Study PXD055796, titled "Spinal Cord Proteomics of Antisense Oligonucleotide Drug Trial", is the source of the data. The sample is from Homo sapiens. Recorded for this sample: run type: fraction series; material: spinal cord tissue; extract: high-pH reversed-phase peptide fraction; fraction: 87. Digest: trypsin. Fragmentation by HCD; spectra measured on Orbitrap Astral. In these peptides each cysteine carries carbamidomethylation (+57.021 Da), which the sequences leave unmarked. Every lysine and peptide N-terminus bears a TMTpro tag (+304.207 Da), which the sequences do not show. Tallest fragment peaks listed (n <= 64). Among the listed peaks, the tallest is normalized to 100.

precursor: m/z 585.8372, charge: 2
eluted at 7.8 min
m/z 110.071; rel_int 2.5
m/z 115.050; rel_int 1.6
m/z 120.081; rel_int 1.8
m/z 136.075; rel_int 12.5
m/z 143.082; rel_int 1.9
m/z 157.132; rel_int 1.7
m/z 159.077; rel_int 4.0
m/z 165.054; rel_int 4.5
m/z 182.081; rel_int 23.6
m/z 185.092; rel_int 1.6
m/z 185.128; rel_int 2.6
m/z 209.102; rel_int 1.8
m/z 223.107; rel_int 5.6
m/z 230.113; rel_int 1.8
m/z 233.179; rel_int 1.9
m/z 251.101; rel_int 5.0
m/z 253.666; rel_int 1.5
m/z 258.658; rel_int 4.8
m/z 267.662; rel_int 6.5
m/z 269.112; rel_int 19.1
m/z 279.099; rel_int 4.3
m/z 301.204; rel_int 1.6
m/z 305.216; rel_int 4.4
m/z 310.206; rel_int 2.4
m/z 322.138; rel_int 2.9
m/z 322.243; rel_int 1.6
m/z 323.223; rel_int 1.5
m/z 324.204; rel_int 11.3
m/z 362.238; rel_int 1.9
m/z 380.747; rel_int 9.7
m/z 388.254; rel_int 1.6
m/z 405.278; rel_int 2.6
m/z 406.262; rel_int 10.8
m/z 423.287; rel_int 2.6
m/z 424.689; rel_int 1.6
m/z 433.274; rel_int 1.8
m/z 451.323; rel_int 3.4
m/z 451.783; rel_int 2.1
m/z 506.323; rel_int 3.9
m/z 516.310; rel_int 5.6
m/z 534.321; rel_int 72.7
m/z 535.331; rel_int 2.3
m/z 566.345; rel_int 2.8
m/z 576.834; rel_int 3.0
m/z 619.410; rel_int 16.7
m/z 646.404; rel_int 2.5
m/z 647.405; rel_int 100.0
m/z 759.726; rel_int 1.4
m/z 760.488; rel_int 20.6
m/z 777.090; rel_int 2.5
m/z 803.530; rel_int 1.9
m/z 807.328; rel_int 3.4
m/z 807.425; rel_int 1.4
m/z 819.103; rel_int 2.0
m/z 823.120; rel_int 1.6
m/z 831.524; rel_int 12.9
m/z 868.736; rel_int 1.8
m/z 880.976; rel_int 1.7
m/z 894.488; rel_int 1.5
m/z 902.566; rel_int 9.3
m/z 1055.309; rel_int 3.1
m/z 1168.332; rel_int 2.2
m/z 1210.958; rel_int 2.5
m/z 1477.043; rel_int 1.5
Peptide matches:
* TQILAASY, probability 99%
Chemical formula: C47[13C]7H88N10[15N]2O16
Precursor error: -1.6 ppm
Intensity explained: 74%
Bond coverage: 7 of 7
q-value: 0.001
Protein match: Spectrin beta chain, non-erythrocytic 1 (SPTBN1, Q01082)
Position in protein: 1798-1805
Species: Homo sapiens
Precursor neutral mass: 1169.660 Da
Termini: one end was not made by the enzyme
Residues whose order the peaks leave open: none
Ion assignments: b(3) (647.405), b(2) (534.321), y(1) (182.081), b(4) (760.488), y(2) (269.112), a(3) (619.410), b(5) (831.524), imm(Y) (136.075), b(1) (406.262), b(6) (902.566), b(2)-H2O (516.310), y(2)-H2O (251.101), cleaved tag (305.216), int(AS) (159.077), a(2) (506.323), precursor-H2O(2+) (576.834), y(3)-H2O (322.138), int(LA) (185.128), a(5) (803.530), int(AA) (143.082), int(AAS) (230.113), int(LA-CO) (157.132)